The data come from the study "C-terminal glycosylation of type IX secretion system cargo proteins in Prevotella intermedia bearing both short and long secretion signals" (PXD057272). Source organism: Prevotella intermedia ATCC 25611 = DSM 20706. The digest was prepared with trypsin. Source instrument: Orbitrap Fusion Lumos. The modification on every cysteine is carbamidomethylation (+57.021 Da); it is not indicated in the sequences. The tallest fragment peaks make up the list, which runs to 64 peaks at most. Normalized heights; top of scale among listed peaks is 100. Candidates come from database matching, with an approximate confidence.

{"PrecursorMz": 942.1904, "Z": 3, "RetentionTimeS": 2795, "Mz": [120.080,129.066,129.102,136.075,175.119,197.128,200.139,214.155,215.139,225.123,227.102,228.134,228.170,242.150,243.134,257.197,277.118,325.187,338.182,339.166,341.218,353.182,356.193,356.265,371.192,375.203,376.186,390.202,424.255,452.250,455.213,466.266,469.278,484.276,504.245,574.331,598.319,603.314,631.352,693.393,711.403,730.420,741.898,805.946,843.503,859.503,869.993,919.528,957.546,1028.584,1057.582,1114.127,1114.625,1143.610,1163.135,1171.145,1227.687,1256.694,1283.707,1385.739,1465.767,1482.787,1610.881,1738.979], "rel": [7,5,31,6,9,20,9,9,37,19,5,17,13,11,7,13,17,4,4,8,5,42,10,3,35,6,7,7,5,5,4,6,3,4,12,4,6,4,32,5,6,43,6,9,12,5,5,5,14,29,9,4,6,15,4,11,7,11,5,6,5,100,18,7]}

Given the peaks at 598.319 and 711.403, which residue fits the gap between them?
The residue mass of leucine or isoleucine (L/I) is 113.084, which matches the gap of 113.084.

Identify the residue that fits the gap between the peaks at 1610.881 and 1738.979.
For a gap of 128.098, the match is lysine (K), with residue mass 128.095.

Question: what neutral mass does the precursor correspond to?
The value is 2823.549 Da, the product of (m/z − 1.00728) and 3.

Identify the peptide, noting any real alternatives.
{"EIQINIFEVKKPELDANIVGTNIAR": "firm, 99%"}

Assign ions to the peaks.
175.119 = y1, 574.331 = y5, 631.352 = y6, 730.420 = y7, 843.503 = y8, 957.546 = y9, 1028.584 = y10, 1143.610 = y11, 1256.694 = y12, 1385.739 = y13, 1482.787 = y14, 741.898 = y14^2+, 1610.881 = y15, 805.946 = y15^2+, 1738.979 = y16, 869.993 = y16^2+, 919.528 = y17^2+, 1057.582 = y19^2+, 1114.127 = y20^2+, 1171.145 = y21^2+, 1227.687 = y22^2+, 243.134 = b2, 371.192 = b3, 484.276 = b4, 598.319 = b5, 711.403 = b6, 1465.767 = y14-NH3, 225.123 = b2-H2O, 353.182 = b3-H2O, 466.266 = b4-H2O, 693.393 = b6-H2O, 215.139 = a2, 200.139 = internal IN-CO, 214.155 = internal IQ-CO, 227.102 = internal PE, 228.134 = internal IN, 228.170 = internal VK, 242.150 = internal IQ, 257.197 = internal KK, 277.118 = internal FE, 341.218 = internal INI, 356.193 = internal QIN, 356.265 = internal VKK, 375.203 = internal NIF, 376.186 = internal FEV, 390.202 = internal IFE, 455.213 = internal PELD, 469.278 = internal IQIN, 504.245 = internal NIFE, 120.080 = Imm-F, 1114.625 = y20^2+ M+1

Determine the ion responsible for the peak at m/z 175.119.
m/z 175.119 represents y1, namely the last residue (R), charge 1+.

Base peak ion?
For m/z 1482.787, the assignment is y14: the last 14 residues (PELDANIVGTNIAR), charge 1+.

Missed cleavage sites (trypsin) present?
1 missed: after K10.